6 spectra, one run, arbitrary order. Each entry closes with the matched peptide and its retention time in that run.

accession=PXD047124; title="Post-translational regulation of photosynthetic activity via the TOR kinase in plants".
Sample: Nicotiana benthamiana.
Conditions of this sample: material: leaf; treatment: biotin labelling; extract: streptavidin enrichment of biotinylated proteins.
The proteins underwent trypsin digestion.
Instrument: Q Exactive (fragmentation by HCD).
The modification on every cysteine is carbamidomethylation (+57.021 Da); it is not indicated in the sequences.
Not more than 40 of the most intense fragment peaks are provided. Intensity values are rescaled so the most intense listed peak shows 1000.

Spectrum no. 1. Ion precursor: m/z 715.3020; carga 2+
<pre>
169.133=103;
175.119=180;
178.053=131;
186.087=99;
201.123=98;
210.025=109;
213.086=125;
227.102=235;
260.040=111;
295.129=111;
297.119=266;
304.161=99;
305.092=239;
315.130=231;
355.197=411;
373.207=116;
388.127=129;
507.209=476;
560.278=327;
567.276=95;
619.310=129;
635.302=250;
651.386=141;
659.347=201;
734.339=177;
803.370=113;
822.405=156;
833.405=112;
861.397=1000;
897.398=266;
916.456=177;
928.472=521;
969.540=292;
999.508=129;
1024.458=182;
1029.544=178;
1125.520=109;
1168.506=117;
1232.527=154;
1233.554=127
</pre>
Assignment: SGCTYPEKPDFE (prob. 99%)
Identified fragments: 295.13 is y2; 507.21 is y4; 635.30 is y5; 861.40 is y7; 1024.46 is y8; 305.09 is b3; 388.13 is b4-H2O; 355.20 is int PEK; 567.28 is int PEKPD
RT (min): 20.1

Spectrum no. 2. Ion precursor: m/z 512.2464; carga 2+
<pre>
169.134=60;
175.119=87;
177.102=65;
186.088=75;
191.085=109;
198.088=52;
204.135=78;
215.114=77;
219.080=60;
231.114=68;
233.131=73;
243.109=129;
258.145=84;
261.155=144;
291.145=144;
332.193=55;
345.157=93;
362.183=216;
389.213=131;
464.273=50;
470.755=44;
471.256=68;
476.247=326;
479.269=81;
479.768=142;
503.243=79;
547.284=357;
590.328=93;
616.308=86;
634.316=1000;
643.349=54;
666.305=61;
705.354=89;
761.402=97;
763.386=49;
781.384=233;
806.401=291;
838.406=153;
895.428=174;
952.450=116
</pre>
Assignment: AGGGFSASGAGGK (prob. 99%)
Identified fragments: 204.14 is y2; 261.16 is y3; 332.19 is y4; 389.21 is y5; 476.25 is y6; 547.28 is y7; 634.32 is y8; 781.38 is y9; 838.41 is y10; 895.43 is y11; 952.45 is y12; 186.09 is b3; 243.11 is b4; 616.31 is y8-H2O; 215.11 is a4; 503.24 is parent-H2O++
RT (min): 10.5

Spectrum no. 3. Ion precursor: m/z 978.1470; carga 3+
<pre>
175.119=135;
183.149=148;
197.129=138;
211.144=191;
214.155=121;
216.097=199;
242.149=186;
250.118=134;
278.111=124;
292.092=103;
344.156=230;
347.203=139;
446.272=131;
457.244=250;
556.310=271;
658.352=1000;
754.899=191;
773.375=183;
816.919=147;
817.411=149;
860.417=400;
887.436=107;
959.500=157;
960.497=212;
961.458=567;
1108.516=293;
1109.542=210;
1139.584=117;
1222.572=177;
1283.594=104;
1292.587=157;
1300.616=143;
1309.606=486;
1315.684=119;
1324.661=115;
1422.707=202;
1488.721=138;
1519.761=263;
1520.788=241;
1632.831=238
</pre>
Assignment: SQQLVMEANGLEPLLSNFTSDPDVTAR (prob. 99%)
Identified fragments: 175.12 is y1; 347.20 is y3; 446.27 is y4; 658.35 is y6; 773.38 is y7; 860.42 is y8; 961.46 is y9; 1108.52 is y10; 1222.57 is y11; 1309.61 is y12; 1422.71 is y13; 1632.83 is y15; 816.92 is y15++; 216.10 is b2; 344.16 is b3; 457.24 is b4; 556.31 is b5; 887.44 is b8; 1300.62 is b12; 1292.59 is y12-NH3; 1283.59 is b12-NH3; 183.15 is int PL-CO; 211.14 is int PL; 214.16 is int QL-CO; 242.15 is int QL
RT (min): 48.7

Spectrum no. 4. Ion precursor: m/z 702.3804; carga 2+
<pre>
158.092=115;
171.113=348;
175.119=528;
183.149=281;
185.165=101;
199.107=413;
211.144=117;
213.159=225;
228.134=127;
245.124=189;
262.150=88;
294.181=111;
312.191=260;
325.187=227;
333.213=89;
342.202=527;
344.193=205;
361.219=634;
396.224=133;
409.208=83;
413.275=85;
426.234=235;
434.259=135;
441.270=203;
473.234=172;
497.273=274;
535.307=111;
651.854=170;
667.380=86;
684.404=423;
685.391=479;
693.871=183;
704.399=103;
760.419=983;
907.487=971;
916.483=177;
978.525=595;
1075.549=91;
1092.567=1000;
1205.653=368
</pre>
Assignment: TPINAFGPATTSVK (prob. 99%)
Identified fragments: 333.21 is y3; 434.26 is y4; 535.31 is y5; 760.42 is y8; 907.49 is y9; 978.53 is y10; 1092.57 is y11; 1205.65 is y12; 651.85 is y13++; 199.11 is b2; 312.19 is b3; 426.23 is b4; 497.27 is b5; 685.39 is y7-H2O; 1075.55 is y11-NH3; 294.18 is b3-H2O; 409.21 is b4-NH3; 171.11 is a2; 693.87 is parent-NH3++; 183.15 is int PI-CO; 211.14 is int PI; 228.13 is int IN; 325.19 is int PIN; 396.22 is int PINA
RT (min): 23.5

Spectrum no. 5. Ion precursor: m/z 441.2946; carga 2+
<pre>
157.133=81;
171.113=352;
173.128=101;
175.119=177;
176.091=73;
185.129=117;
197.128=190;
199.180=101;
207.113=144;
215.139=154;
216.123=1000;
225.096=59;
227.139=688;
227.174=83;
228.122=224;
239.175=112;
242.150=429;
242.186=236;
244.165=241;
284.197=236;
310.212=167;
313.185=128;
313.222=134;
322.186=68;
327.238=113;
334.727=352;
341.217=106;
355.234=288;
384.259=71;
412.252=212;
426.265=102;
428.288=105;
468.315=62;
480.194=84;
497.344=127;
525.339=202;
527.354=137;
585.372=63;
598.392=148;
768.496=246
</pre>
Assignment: IGLAVALKP (prob. 99%)
Identified fragments: 244.17 is y2; 428.29 is y4; 527.35 is y5; 598.39 is y6; 768.50 is y8; 171.11 is b2; 284.20 is b3; 355.23 is b4; 525.34 is b6; 227.14 is y2-NH3; 327.24 is a4; 497.34 is a6; 242.15 is int GLA; 313.22 is int ALK; 341.22 is int GLAV
RT (min): 28.1

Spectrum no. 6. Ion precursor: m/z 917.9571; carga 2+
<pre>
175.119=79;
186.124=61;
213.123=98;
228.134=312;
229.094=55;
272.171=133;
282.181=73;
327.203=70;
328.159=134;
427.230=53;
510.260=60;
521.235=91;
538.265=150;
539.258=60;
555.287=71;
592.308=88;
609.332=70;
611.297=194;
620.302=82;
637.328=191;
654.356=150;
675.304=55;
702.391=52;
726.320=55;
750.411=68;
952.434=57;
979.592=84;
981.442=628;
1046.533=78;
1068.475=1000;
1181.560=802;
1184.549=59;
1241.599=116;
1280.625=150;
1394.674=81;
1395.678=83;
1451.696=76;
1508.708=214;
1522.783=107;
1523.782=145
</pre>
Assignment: LNVGGNVISPSADTGMFR (prob. 99%)
Identified fragments: 175.12 is y1; 611.30 is y5; 726.32 is y6; 981.44 is y9; 1068.48 is y10; 1181.56 is y11; 1280.63 is y12; 1394.67 is y13; 1451.70 is y14; 1508.71 is y15; 228.13 is b2; 327.20 is b3; 555.29 is b6; 654.36 is b7; 538.27 is b6-NH3; 637.33 is b7-NH3; 750.41 is b8-NH3; 229.09 is int GGN; 328.16 is int NVGG; 1395.68 is y13 isotope
RT (min): 34.2